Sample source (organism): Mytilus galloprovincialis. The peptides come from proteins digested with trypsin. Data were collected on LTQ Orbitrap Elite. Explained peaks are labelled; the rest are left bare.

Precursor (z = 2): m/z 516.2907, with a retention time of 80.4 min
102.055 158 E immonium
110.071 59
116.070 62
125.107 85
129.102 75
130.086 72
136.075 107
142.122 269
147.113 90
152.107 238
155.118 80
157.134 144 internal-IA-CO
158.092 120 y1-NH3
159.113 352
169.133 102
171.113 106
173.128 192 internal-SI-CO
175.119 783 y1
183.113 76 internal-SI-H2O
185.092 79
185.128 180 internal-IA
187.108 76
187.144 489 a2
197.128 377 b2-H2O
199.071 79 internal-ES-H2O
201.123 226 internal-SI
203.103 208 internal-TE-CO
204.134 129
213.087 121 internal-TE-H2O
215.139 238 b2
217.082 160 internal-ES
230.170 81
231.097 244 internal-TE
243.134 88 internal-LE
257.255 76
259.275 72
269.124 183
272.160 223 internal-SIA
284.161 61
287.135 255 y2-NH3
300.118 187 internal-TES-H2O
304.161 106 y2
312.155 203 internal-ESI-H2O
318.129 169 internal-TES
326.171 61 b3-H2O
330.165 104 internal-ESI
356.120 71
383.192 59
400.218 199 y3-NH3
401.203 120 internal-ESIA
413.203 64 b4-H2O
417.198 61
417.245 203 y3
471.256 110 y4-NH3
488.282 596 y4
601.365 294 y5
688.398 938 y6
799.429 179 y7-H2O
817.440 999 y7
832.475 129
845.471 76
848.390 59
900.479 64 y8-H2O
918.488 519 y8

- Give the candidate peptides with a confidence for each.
  LTESIALER
Chance of being right: 99%

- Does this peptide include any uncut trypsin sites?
  None present.

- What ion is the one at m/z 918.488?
  m/z: 918.488 | Ion: y8 | Description: the last 8 residues (TESIALER), charge 1+

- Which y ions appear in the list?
  y1, y2, y3, y4, y5, y6, y7 and y8.

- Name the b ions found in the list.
  b2.